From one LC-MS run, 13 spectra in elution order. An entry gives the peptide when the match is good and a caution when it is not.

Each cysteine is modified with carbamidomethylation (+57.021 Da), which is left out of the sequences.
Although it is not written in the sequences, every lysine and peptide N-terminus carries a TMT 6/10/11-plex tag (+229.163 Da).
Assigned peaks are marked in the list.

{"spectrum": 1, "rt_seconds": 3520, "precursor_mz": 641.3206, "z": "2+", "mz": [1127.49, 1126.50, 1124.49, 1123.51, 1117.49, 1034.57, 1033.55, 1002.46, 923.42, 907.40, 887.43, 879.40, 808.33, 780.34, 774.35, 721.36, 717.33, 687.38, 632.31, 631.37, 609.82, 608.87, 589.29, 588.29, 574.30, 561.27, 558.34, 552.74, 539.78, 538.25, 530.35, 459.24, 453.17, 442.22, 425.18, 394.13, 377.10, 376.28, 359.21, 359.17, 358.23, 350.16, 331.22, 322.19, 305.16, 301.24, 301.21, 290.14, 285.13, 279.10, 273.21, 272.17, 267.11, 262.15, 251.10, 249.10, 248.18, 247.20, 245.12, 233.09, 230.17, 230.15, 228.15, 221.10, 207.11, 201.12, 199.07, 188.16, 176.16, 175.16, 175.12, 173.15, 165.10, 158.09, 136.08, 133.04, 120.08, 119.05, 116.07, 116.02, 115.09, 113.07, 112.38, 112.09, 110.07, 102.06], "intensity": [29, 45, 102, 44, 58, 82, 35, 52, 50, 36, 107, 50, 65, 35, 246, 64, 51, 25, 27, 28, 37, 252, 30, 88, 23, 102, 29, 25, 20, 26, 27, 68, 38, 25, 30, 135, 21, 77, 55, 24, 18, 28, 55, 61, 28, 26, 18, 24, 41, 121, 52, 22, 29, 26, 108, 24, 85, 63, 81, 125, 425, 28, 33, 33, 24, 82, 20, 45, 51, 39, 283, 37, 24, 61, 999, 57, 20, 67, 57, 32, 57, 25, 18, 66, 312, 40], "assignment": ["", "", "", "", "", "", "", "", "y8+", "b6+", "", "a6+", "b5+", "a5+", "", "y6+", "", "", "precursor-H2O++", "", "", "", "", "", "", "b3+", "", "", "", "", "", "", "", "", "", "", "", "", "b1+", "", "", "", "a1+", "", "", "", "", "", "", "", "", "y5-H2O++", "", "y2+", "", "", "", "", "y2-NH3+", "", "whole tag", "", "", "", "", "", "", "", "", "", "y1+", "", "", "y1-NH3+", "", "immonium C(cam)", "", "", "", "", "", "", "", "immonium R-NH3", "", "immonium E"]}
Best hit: ESDCSVLSR (90%)
Modifications: only the fixed ones
Calculated monoisotopic mass: 1280.6234 Da
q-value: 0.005
Precursor neutral mass: 1280.627 Da

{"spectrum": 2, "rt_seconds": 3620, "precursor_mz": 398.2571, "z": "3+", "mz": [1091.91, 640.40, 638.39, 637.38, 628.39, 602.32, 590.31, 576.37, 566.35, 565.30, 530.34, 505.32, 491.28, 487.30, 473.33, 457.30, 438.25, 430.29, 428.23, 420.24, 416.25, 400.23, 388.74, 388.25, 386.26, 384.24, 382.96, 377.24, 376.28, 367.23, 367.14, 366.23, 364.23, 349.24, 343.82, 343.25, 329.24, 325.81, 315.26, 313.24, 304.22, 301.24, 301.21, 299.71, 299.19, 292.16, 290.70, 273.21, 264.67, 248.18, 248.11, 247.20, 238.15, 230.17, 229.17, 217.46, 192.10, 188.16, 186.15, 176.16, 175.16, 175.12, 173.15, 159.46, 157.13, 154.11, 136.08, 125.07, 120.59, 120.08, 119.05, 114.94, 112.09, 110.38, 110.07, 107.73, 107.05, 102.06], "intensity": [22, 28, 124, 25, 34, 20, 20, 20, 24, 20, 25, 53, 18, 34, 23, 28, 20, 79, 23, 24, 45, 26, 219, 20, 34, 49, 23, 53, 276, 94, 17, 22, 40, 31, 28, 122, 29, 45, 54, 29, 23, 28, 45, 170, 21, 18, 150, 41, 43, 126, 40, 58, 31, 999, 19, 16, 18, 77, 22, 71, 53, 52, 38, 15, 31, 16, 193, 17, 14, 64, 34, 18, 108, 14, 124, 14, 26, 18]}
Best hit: none found
Precursor neutral mass: 1191.749 Da

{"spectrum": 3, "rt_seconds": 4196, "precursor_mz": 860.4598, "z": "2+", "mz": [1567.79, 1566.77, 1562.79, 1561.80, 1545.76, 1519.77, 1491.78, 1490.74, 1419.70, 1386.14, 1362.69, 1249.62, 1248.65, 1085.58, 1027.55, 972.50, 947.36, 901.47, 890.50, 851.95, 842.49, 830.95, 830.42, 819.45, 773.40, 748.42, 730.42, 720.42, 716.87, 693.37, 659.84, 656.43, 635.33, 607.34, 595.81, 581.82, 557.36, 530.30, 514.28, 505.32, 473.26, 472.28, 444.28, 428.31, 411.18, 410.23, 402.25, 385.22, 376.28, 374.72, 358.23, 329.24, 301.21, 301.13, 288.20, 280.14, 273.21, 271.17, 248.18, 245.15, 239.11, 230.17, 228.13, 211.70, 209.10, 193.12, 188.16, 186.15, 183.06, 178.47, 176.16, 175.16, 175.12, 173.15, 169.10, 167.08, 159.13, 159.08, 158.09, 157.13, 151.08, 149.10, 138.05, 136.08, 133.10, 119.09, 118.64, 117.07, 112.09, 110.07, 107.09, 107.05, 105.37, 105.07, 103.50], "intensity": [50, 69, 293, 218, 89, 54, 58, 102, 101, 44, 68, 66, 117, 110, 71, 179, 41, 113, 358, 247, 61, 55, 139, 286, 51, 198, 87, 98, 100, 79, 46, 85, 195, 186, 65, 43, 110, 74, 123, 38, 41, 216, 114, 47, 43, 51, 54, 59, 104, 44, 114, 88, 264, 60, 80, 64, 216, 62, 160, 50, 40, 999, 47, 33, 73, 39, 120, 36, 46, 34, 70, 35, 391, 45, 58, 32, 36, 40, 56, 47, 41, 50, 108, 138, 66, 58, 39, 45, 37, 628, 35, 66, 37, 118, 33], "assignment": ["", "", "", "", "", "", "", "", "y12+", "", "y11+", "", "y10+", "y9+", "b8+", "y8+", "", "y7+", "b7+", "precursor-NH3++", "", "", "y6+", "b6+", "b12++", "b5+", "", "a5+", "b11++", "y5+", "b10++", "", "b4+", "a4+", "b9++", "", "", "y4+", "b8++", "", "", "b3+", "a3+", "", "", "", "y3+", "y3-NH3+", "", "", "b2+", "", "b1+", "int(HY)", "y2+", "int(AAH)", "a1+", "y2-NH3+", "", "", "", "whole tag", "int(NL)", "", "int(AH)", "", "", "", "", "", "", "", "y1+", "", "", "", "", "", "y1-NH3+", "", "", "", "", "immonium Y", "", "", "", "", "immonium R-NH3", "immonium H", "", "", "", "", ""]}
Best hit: AGNYLAAHYQNLR (99%)
Modifications: only the fixed ones
Calculated monoisotopic mass: 1718.9055 Da
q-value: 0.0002
Precursor neutral mass: 1718.905 Da

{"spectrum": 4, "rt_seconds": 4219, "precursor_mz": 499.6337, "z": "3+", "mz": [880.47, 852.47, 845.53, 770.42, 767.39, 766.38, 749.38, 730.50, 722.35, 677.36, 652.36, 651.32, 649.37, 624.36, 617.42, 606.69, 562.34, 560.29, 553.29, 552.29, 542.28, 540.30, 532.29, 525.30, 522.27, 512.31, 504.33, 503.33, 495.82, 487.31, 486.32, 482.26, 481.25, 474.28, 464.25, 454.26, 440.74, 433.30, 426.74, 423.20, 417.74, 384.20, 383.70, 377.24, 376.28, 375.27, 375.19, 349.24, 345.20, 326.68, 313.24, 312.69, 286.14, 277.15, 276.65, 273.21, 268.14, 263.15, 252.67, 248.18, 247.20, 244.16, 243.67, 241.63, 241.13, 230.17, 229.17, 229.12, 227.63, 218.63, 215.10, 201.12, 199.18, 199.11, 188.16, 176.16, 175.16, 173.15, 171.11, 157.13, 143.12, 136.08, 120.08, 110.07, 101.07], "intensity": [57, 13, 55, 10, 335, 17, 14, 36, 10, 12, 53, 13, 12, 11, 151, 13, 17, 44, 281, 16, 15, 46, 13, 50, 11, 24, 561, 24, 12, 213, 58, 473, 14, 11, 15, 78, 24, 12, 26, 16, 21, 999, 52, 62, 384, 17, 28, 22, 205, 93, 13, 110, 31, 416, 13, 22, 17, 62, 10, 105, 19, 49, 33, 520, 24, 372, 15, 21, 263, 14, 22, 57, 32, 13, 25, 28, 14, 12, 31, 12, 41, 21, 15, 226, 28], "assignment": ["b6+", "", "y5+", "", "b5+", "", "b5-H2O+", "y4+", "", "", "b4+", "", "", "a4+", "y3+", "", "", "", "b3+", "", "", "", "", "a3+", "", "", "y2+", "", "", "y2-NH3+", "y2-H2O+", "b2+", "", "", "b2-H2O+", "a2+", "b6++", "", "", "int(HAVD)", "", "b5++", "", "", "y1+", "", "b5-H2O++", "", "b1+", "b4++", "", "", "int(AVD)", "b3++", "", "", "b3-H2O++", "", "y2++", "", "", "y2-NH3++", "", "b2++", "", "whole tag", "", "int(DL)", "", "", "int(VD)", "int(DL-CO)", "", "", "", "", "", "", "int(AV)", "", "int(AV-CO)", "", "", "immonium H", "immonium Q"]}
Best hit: DHAVDLIQK (99%)
Modifications: only the fixed ones
Calculated monoisotopic mass: 1495.8764 Da
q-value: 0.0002
Precursor neutral mass: 1495.879 Da

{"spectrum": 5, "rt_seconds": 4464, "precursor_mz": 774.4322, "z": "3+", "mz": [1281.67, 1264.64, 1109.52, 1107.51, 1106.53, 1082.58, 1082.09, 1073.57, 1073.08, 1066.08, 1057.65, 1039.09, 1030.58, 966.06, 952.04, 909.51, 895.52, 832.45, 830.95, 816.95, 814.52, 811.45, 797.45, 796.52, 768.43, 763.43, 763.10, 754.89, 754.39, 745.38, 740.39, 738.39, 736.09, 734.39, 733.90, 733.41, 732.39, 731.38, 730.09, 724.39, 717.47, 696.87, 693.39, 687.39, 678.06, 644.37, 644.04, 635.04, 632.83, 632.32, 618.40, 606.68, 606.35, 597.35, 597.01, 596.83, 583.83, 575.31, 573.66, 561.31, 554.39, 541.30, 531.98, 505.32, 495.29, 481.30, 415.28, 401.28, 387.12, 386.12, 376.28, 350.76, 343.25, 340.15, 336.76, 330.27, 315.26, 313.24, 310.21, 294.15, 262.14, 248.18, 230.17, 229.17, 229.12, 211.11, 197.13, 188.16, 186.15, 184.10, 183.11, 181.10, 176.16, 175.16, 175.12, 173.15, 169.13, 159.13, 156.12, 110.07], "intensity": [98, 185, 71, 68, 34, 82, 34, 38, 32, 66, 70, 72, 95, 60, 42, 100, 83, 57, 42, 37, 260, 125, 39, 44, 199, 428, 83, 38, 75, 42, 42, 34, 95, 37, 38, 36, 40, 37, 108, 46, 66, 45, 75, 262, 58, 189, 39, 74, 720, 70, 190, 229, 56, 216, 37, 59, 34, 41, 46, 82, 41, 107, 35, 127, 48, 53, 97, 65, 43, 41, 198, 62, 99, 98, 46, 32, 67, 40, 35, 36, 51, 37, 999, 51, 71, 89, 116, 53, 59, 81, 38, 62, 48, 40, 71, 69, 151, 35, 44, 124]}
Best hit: no confident match
Precursor neutral mass: 2320.275 Da

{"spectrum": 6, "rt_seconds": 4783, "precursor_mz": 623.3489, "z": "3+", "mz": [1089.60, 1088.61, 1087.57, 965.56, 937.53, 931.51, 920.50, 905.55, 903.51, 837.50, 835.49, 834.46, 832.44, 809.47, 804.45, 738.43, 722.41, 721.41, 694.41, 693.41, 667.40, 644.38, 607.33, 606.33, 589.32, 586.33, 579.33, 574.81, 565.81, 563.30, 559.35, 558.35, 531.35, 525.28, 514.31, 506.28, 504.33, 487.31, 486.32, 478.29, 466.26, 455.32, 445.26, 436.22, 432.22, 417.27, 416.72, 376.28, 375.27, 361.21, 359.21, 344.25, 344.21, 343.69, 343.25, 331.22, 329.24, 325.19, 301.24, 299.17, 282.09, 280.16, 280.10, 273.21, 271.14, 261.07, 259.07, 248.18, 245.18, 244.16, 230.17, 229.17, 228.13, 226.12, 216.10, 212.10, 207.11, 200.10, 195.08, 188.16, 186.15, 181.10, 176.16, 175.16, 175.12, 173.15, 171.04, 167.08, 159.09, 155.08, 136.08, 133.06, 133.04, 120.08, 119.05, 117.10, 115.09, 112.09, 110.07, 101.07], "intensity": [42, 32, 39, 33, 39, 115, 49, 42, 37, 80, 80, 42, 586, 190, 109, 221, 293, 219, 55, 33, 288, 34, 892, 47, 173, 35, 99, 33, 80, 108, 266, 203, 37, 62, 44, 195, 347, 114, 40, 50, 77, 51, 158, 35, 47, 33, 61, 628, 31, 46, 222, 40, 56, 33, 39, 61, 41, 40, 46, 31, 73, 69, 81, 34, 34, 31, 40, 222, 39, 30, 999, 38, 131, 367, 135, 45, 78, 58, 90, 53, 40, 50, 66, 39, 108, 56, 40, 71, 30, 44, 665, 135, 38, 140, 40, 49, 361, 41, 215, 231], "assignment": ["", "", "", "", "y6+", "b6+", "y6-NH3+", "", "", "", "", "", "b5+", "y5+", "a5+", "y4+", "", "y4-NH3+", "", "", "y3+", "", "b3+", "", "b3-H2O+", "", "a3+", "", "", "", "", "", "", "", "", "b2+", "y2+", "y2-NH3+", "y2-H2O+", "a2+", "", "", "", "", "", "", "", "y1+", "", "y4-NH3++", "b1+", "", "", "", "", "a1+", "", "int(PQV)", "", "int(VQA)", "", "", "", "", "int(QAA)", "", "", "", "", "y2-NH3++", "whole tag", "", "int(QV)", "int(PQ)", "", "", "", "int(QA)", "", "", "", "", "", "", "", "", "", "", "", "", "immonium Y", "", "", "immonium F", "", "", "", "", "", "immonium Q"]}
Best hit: EFTPQVQAAYQK (99%)
Modifications: only the fixed ones
Calculated monoisotopic mass: 1867.0245 Da
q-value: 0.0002
Precursor neutral mass: 1867.025 Da

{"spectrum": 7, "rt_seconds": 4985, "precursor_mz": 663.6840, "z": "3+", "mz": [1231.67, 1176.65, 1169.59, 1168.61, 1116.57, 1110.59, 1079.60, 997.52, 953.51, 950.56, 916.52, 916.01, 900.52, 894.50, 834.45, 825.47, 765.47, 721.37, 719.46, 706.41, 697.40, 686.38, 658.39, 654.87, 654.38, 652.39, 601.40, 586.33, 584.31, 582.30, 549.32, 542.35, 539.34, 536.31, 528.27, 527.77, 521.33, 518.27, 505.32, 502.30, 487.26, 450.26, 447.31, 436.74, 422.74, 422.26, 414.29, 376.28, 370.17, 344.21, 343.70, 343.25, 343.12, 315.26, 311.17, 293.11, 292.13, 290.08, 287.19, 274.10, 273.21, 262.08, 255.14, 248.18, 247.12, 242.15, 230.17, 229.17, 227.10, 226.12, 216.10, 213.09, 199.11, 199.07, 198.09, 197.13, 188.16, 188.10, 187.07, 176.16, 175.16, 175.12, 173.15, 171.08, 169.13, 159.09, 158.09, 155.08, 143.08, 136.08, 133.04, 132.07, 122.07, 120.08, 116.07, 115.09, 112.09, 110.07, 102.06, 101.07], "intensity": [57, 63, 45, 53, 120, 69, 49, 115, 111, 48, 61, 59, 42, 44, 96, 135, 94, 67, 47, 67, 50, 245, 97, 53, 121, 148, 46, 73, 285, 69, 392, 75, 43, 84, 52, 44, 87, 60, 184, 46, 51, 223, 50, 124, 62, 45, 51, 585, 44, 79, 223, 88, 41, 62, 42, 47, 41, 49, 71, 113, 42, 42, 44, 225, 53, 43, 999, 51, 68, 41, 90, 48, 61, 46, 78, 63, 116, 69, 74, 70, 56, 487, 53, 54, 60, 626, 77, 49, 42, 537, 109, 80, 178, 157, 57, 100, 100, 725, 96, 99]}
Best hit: none found
Precursor neutral mass: 1988.030 Da

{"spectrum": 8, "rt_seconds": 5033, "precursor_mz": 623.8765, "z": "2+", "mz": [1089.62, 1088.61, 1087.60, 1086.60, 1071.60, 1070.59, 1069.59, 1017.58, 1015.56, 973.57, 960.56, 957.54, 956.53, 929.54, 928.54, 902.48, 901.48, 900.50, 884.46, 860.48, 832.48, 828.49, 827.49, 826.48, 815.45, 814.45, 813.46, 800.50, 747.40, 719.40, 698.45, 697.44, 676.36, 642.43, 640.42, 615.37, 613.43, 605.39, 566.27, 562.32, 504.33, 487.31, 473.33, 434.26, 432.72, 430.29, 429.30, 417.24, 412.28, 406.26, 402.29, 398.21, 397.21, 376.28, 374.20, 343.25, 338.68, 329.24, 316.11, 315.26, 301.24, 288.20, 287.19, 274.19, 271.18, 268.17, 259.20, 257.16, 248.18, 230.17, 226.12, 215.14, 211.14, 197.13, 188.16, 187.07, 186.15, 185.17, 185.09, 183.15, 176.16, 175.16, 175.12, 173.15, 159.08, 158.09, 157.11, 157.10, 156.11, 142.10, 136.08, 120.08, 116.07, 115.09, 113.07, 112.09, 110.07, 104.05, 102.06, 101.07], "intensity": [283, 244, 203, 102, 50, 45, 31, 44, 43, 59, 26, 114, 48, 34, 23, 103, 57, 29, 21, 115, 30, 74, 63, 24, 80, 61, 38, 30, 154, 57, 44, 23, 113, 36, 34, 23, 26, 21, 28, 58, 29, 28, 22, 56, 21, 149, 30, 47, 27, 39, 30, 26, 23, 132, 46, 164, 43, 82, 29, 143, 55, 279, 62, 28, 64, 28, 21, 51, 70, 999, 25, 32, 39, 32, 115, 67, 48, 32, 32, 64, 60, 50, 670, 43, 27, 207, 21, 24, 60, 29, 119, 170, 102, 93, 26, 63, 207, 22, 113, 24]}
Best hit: unassigned
Precursor neutral mass: 1245.738 Da

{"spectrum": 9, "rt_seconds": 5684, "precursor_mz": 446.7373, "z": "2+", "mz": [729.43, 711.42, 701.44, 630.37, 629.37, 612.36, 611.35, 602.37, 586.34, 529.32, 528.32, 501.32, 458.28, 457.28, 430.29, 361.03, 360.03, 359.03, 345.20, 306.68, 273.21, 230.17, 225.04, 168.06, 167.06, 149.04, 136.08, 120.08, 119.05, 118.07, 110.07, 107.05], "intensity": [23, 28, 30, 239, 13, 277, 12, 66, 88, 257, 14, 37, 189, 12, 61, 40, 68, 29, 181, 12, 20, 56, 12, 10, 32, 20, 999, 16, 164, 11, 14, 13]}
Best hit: no reliable match
Precursor neutral mass: 891.460 Da

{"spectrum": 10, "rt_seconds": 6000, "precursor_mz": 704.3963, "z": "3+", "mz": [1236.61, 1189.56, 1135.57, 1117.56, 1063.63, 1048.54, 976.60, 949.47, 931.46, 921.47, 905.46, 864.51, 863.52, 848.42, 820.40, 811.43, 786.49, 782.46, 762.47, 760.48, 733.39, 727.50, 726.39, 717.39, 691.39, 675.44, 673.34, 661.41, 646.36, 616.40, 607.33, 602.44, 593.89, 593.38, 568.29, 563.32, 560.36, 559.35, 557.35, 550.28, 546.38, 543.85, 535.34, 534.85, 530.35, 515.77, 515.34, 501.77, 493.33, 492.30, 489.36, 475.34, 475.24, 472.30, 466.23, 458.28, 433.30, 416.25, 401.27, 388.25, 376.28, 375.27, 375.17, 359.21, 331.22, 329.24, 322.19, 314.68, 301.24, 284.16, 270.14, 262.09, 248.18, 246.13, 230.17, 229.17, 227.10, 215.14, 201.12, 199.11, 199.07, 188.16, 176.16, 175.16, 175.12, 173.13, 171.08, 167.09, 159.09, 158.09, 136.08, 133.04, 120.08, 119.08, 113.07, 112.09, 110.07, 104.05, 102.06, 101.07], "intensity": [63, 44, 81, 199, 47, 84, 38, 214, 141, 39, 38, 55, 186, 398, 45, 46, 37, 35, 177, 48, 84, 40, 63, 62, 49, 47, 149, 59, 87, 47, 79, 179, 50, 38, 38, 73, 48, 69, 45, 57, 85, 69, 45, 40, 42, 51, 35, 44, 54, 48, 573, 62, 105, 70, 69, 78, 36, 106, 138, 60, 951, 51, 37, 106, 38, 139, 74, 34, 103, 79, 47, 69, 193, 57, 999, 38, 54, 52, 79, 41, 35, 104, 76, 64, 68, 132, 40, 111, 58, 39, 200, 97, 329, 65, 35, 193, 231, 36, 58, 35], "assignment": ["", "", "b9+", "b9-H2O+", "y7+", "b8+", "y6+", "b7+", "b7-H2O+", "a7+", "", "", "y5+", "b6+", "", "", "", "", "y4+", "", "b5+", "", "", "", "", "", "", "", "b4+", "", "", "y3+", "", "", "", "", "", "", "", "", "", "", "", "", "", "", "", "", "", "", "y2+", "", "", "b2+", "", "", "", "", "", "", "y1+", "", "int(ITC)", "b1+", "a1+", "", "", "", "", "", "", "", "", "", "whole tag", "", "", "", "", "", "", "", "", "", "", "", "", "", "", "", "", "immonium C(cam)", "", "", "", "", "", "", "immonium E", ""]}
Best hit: ELSSSDTVSITCLIK (99%)
Modifications: only the fixed ones
Calculated monoisotopic mass: 2110.1597 Da
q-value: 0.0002
Precursor neutral mass: 2110.167 Da

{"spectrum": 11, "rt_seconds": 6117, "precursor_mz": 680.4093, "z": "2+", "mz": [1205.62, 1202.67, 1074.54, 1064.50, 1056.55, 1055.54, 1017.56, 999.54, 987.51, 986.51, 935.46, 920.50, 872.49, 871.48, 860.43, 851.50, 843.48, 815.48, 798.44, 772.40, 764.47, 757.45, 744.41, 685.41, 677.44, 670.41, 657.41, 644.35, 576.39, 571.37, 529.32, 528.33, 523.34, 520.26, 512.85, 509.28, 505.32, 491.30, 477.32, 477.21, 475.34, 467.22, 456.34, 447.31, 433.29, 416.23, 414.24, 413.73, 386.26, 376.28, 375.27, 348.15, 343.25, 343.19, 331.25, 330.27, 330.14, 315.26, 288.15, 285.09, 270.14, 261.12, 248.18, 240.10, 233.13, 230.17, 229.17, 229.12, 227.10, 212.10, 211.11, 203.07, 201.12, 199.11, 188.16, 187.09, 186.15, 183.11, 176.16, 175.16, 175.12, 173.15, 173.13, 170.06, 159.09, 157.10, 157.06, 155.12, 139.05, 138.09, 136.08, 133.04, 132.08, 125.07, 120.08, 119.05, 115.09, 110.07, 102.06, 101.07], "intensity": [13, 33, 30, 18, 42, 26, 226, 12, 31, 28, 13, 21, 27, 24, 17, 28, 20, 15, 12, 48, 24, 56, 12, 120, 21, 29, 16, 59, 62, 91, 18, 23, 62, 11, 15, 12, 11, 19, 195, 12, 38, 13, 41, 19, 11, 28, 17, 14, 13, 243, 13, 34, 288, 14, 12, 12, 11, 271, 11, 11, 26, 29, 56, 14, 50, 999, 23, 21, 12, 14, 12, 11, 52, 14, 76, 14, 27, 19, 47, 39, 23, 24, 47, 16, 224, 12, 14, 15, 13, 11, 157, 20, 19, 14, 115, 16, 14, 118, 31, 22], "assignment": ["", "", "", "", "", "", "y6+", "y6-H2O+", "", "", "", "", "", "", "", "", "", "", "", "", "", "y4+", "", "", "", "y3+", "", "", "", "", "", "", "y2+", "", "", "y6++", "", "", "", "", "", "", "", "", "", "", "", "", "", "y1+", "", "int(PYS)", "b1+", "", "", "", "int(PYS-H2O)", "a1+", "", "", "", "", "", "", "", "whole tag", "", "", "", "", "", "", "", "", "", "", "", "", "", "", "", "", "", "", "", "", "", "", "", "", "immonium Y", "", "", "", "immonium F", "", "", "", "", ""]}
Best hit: IPYSFFK (85%)
Modifications: only the fixed ones
Calculated monoisotopic mass: 1358.8004 Da
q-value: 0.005
Precursor neutral mass: 1358.804 Da
Likely co-fragmented peptide: LLDNWDSLSSTVTK, charge 3, m/z 679.71; its peaks: b2+ 456.34; y2+ 477.32; b3+ 571.37; y3+ 576.39; y4+ 677.44; b4+ 685.41; y5+ 764.47; y6+ 851.50; b5+ 871.48

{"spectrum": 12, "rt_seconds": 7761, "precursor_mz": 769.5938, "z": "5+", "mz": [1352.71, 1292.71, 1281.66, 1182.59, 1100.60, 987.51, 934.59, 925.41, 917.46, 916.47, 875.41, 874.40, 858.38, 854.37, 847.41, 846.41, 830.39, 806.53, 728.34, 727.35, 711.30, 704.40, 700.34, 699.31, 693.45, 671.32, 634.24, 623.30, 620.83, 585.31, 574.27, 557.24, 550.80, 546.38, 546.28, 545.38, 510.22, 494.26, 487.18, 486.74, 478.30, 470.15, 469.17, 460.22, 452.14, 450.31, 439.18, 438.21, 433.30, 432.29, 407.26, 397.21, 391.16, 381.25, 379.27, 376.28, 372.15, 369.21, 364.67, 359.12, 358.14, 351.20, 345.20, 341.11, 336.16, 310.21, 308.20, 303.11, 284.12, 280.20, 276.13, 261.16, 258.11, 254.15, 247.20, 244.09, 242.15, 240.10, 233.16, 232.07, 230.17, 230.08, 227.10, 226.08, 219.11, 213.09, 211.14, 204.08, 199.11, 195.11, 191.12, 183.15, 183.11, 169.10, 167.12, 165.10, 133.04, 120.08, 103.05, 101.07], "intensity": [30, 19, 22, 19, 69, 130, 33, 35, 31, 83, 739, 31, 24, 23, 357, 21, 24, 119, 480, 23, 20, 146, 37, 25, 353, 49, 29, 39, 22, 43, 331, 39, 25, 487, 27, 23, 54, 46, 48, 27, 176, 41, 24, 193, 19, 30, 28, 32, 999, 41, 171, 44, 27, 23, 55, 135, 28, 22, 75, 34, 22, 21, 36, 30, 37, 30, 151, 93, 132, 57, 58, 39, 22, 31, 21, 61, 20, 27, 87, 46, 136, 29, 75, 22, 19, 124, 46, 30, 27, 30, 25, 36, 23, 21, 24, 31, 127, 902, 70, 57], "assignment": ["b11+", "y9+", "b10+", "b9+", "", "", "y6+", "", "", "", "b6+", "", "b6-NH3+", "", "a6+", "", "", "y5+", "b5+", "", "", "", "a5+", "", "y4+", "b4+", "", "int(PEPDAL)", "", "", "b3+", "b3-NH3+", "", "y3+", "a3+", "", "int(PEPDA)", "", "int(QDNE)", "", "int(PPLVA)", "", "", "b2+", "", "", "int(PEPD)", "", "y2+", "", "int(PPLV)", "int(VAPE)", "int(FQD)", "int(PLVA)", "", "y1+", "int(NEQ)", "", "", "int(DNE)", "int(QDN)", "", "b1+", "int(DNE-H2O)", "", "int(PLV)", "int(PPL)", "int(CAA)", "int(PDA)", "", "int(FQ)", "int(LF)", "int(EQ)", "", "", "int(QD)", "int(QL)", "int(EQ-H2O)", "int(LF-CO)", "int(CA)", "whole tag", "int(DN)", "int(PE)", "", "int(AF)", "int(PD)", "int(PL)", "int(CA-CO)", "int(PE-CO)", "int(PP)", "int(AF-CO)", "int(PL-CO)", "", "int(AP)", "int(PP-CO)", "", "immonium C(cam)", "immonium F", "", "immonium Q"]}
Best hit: DDNPGFPPLVAPEPDALCAAFQDNEQLFLGK (99%)
Modifications: only the fixed ones
Calculated monoisotopic mass: 3842.9231 Da
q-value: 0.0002
Precursor neutral mass: 3842.933 Da

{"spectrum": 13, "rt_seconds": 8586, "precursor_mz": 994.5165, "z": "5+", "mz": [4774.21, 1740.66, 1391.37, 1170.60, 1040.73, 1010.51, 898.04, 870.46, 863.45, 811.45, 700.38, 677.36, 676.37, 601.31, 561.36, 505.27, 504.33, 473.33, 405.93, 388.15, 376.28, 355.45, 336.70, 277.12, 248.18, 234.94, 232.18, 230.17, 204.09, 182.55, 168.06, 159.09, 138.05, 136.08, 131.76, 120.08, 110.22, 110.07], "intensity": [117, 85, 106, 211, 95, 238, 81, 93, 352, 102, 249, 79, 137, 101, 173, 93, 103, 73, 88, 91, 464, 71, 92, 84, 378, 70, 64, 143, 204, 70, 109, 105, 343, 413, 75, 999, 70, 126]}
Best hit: unidentified
Precursor neutral mass: 4967.546 Da

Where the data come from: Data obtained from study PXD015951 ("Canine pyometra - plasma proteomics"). The specimen is from Canis lupus familiaris. Plasma proteome profiles of dogs with pyometra, a uterine inflammatory disease from secondary bacterial infection, were compared with clinically healthy dogs. Six healthy and six affected bitches were analysed with TMT sixplex labelling, with a pooled internal standard in each set. Sample conditions: material: blood plasma. Cleavage enzyme: trypsin. The instrument used was Q Exactive Plus.